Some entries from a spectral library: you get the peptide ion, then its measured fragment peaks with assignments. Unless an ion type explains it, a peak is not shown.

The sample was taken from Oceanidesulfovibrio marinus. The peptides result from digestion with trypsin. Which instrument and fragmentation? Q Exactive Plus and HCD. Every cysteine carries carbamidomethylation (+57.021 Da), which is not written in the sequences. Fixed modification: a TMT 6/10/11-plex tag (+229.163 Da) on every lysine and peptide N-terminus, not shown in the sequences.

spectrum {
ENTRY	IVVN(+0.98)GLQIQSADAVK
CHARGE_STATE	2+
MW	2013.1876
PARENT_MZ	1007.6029
m/z, int [%], annotation
230.17, 36, cleaved tag
242.15, 2, internal LQ
315.26, 14, a1
343.25, 42, b1
376.27, 48, y1
414.33, 4, a2
442.32, 50, b2
475.34, 12, y2
513.40, 4, a3
541.39, 48, b3
546.38, 59, y3
643.40, 2, y4-H2O
656.42, 100, b4
661.41, 7, y4
713.44, 7, b5
732.44, 6, y5
786.94, 2, y13²⁺
798.53, 2, a6
819.48, 11, y6
826.52, 7, b6
930.51, 3, y7-NH3
947.54, 9, y7
954.58, 9, b7
998.60, 9, precursor-H2O²⁺
999.10, 14, precursor-H2O²⁺ isotope
1060.62, 6, y8
1067.66, 6, b8
1171.65, 2, y9-NH3
1188.68, 4, y9
1195.72, 5, b9
1283.76, 2, y10-H2O
1301.76, 2, y10
1358.78, 41, y11
1468.82, 12, b12
1473.81, 21, y12
1539.86, 4, b13
1572.88, 7, y13
1638.93, 5, b14
1671.94, 8, y14
}
Estimated confidence: near certain, 99%

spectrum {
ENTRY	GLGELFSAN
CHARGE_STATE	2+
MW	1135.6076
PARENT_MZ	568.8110
m/z, int [%], annotation
120.08, 100, immonium F
133.06, 81, y1
159.08, 10, internal SA
187.07, 19, y2-NH3
204.10, 24, y2
217.10, 22, internal FS-H2O
230.17, 14, cleaved tag
235.11, 4, internal FS
291.13, 5, y3
400.27, 8, b2
457.30, 6, b3
558.35, 7, a4
586.34, 75, b4
671.43, 10, a5
681.41, 3, b5-H2O
699.42, 73, b5
818.50, 7, a6
846.49, 21, b6
905.53, 3, a7
915.51, 19, b7-H2O
933.52, 13, b7
986.55, 3, b8-H2O
}
Estimated confidence: near certain, 99%